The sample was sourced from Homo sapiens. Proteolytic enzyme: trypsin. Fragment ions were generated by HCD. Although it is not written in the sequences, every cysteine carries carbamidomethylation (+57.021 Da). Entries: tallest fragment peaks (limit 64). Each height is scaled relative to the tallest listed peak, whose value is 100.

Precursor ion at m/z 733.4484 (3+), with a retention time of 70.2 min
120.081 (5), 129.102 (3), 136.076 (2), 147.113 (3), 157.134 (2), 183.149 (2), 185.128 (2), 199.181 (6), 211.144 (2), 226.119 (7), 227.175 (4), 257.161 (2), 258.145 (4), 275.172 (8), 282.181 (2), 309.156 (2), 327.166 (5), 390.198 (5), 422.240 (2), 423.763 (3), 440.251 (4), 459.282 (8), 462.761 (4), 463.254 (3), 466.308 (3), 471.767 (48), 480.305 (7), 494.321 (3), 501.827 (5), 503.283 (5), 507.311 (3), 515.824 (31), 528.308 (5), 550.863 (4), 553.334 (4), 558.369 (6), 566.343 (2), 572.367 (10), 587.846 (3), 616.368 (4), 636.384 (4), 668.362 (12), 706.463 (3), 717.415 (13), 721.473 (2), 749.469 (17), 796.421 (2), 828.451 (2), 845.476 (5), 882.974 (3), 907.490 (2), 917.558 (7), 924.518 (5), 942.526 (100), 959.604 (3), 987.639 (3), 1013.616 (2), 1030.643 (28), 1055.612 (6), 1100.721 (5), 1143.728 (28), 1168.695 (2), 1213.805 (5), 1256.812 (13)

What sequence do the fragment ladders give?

The neutral mass is 2197.323 Da for the 3+ precursor at m/z 733.4484.

Starting from water plus a proton (19.018), the y series reads from the C-terminus:
y1 147.113: +128.095 = K
y2 275.172: +128.059 = Q
y3 390.198: +115.026 = D
y4 503.283: +113.085 = L/I
y5 616.368: +113.085 = L/I
y6 717.415: +101.047 = T
y7 845.476: +128.061 = Q
y8 942.526: +97.050 = P
y9 1055.612: +113.086 = L/I
y10 1168.695: +113.083 = L/I
From the final y ion to the full peptide (MH+): 1029.64 = a gap, left open

b-ion series, N-terminus onward, starting at 1.007 (a proton):
b? 636.384: +635.377 = a gap, left open
b? 749.469: +113.085 = L/I
b? 959.604: +210.135 = a gap, perhaps L/I + P
b? 1030.643: +71.039 = A
b? 1143.728: +113.085 = L/I
b? 1256.812: +113.084 = L/I

Together the steps give <gap 635.377>L<gap 210.135>ALLPQTLLDQK, with each open stretch written as its mass. Each L may be isoleucine.

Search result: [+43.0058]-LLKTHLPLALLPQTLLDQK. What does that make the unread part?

[+43.0058]-LLKTH weighs 635.375, for the gap of 635.377.
PL weighs 210.137, for the gap of 210.135.
The peptide's calculated mass is 2197.320 Da.

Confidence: 95%
Matched peaks:
ion	m/z
a1	129.102
y1	147.113
LA-CO internal	157.134
LP-CO internal	183.149
LA internal	185.128
LL-CO internal	199.181
LP internal	211.144
PQ internal	226.119
LL internal	227.175
y2-H2O	257.161
y2-NH3	258.145
y2	275.172
PLA internal	282.181
PQT-H2O internal	309.156
PQT internal	327.166
y3	390.198
b7++	423.763
LPQT internal	440.251
y8-H2O++	462.761
y8-NH3++	463.254
y8++	471.767
b8++	480.305
y4	503.283
b9-NH3++	507.311
b9++	515.824
y9++	528.308
PQTLL internal	553.334
b10++	572.367
y5	616.368
b5	636.384
PQTLLD internal	668.362
y6	717.415
a6	721.473
b6	749.469
y7-NH3	828.451
y7	845.476
y8-H2O	924.518
y8	942.526
b8	959.604
b9-NH3	1013.616
b9	1030.643
y9	1055.612
b10	1143.728
y10	1168.695
b11	1256.812